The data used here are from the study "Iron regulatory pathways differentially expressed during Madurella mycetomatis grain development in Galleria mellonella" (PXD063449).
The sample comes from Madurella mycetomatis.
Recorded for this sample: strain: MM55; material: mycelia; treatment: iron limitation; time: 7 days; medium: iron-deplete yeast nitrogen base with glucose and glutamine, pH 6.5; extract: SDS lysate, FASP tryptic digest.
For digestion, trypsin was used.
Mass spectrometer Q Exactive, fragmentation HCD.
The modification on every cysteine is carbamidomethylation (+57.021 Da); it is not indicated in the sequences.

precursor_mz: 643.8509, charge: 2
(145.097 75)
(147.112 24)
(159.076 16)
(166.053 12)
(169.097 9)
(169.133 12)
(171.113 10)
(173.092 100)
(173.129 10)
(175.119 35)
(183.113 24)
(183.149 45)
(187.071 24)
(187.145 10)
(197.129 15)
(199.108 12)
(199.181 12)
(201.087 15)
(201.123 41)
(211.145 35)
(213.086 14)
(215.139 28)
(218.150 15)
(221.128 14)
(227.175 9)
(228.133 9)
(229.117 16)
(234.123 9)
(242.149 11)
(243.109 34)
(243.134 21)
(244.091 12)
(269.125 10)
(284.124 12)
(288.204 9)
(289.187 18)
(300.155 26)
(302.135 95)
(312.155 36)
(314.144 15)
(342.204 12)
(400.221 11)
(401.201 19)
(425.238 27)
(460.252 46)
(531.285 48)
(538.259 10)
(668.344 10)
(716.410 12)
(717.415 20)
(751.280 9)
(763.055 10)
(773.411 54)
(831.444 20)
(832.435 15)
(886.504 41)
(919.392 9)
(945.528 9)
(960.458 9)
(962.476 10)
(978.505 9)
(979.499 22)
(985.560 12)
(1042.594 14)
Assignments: {"145.097": "a2", "147.112": "y1", "173.092": "b2", "201.087": "int. AE", "201.123": "y2-NH3", "215.139": "int. LE-CO", "218.150": "y2", "229.117": "int. EV", "242.149": "int. LAG", "243.109": "int. AGN", "243.134": "int. LE", "284.124": "b3-H2O", "289.187": "y3", "300.155": "int. AEV", "302.135": "b3", "314.144": "int. AGNA", "342.204": "int. EVL", "401.201": "b4", "460.252": "y5", "531.285": "y6", "773.411": "y8", "886.504": "y9", "985.560": "y10"}
Proposed sequence: TAEVLELAGNAAK
How sure: very high, 99%
Mods: none
Monoisotopic mass: 1285.6878 Da
Precursor error: -0.4 ppm
Species: Madurella mycetomatis
Measured neutral mass: 1285.687 Da
Specificity: one end was not made by the enzyme
Stretches of unproven order: T1-A2, E6-L7, G9-N10